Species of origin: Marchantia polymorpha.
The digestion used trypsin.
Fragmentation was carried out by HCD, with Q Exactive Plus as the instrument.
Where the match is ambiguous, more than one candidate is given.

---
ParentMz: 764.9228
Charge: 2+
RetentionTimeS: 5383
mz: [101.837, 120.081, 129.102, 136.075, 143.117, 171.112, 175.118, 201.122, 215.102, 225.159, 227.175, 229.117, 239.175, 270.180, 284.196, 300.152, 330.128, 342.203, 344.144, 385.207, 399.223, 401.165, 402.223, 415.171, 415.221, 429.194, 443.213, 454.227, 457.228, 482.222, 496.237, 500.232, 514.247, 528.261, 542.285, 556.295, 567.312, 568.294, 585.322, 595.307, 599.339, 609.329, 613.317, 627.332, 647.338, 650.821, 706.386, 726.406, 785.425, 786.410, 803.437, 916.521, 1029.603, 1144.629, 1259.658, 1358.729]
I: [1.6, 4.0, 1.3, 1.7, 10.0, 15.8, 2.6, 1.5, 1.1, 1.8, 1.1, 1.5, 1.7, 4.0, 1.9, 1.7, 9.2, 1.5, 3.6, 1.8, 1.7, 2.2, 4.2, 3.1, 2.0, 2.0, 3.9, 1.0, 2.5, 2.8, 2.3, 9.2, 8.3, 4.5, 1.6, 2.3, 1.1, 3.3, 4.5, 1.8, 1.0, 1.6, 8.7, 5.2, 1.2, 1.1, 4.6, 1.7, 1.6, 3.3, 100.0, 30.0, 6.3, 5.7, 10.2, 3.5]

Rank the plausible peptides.
AVVDDILPPSFLSR
P(correct): 0.99

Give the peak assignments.
120.081	immonium F
143.117	a_2
171.112	b_2
175.118	y_1
201.122	internal LS
215.102	internal VD
227.175	internal IL
229.117	internal DI
270.180	b_3
330.128	internal VDD
342.203	internal DIL
344.144	internal DDI
385.207	b_4
402.223	y_7++
429.194	internal VVDD
443.213	internal VDDI
457.228	internal DDIL
482.222	b_5-H2O
500.232	b_5
585.322	a_6
595.307	b_6-H2O
609.329	y_5
613.317	b_6
706.386	y_6
726.406	b_7
785.425	y_7-H2O
786.410	y_7-NH3
803.437	y_7
916.521	y_8
1029.603	y_9
1144.629	y_10
1259.658	y_11
1358.729	y_12

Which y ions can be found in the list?
y1, y5, y6, y7, y8, y9, y10, y11 and y12.

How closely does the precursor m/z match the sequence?
Theoretical m/z = 764.9221, thus error = +0.9 ppm.

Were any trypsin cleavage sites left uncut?
No.